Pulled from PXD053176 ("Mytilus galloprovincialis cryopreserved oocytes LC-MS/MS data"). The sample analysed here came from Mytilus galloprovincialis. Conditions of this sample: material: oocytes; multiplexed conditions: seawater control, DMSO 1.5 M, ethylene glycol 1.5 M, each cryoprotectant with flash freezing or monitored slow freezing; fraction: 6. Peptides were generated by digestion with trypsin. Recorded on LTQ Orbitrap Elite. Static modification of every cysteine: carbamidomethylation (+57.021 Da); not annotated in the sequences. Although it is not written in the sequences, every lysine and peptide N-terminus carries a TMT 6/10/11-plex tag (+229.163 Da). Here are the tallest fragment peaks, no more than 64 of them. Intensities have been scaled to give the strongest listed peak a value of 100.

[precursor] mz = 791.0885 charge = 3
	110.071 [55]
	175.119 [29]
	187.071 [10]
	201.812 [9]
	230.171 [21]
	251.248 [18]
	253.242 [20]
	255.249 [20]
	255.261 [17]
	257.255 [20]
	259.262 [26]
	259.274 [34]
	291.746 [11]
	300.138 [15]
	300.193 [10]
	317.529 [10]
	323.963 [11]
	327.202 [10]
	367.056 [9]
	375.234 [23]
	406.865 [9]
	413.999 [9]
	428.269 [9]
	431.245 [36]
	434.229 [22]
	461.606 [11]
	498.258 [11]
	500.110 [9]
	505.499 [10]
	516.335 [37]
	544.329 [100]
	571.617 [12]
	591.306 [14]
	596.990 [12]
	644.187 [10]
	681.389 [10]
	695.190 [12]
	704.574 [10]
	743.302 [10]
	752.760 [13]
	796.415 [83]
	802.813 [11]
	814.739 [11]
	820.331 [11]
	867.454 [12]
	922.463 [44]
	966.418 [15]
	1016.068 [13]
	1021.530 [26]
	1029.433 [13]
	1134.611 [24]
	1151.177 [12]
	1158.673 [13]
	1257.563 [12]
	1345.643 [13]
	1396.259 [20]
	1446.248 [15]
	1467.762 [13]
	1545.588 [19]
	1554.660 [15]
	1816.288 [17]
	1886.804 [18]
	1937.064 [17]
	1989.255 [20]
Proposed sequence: SNIHDAQEILVSMITDVTR 99%
Modified residues: only the fixed ones | Chemical formula: C98[13C]4H172N27[15N]O34S | Calculated mass: 2370.2416 Da | Bonds covered: 12 of 18 | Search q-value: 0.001 | Species: Mytilus galloprovincialis | Precursor neutral mass: 2370.244 Da | Specificity: one end was not made by the enzyme | Order not shown by the fragments: S1-N2, E8-I9, S12-I14, T15-D16, V17-T18
Ions assigned: 544.329 = b3; 796.415 = b5; 110.071 = imm(H); 922.463 = y8; 516.335 = a3; 431.245 = b2; 175.119 = y1; 1021.530 = y9; 1134.611 = y10; 375.234 = y3; 434.229 = b6 2+; 230.171 = intact tag; 591.306 = y5; 867.454 = b6; 498.258 = b7 2+; 187.071 = DA internal; 300.193 = LVS internal; 681.389 = b4